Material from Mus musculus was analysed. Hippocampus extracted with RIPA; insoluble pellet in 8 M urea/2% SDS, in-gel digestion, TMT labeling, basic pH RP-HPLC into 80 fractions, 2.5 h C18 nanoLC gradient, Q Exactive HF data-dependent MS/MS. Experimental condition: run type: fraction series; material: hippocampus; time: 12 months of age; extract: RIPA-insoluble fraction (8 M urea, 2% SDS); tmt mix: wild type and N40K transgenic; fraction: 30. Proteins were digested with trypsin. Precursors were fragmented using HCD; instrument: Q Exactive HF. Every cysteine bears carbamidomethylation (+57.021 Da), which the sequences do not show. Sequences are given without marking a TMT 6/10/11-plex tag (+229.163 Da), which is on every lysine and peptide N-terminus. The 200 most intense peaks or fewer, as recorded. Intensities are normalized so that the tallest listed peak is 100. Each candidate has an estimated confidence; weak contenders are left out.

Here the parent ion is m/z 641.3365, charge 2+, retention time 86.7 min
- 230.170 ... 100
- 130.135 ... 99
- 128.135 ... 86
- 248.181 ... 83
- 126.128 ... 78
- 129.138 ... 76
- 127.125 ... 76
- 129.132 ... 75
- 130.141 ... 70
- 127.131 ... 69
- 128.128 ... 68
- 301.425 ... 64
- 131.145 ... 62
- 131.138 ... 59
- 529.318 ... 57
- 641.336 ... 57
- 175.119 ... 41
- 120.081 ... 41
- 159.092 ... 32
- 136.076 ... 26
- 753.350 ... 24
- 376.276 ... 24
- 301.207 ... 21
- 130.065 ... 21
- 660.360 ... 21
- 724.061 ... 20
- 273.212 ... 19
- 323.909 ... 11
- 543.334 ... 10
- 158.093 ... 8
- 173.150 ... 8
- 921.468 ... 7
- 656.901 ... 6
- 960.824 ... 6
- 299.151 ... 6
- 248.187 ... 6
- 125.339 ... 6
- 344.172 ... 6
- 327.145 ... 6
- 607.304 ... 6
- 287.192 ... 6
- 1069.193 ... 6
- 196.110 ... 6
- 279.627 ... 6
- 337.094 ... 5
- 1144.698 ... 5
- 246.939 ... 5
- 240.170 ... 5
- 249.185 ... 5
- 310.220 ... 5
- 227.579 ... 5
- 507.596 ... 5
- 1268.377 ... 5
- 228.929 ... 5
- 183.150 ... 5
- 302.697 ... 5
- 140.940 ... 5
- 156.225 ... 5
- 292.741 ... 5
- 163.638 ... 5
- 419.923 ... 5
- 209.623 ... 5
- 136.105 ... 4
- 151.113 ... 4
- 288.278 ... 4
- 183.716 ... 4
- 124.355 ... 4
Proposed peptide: ALDMFNWR
ID confidence: probable, 95%
Competing matches: none in contention
PTMs: only the fixed ones
Formula: C56[13C]4H89N14[15N]O14S
Calculated monoisotopic mass: 1280.6539 Da
Error: +3.6 ppm
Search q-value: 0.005
Source protein: Intraflagellar transport protein 140 homolog (Ift140, E9PY46)
Location: 180-187
Neutral mass: 1280.658 Da
Order not fixed by the main ion series: L2-D3, F5-N6
Identified fragments:
120.081	Imm-F
126.128	tag reporter
127.125	tag reporter
127.131	tag reporter
128.128	tag reporter
128.135	tag reporter
129.132	tag reporter
129.138	tag reporter
130.135	tag reporter
130.141	tag reporter
131.138	tag reporter
131.145	tag reporter
158.093	y(1)-NH3
159.092	Imm-W
175.119	y(1)
230.170	tag ion
273.212	a(1)
301.207	b(1)
344.172	y(2)-NH3
529.318	b(3)
641.336	parent^2+
660.360	b(4)
753.350	y(5)
921.468	b(6)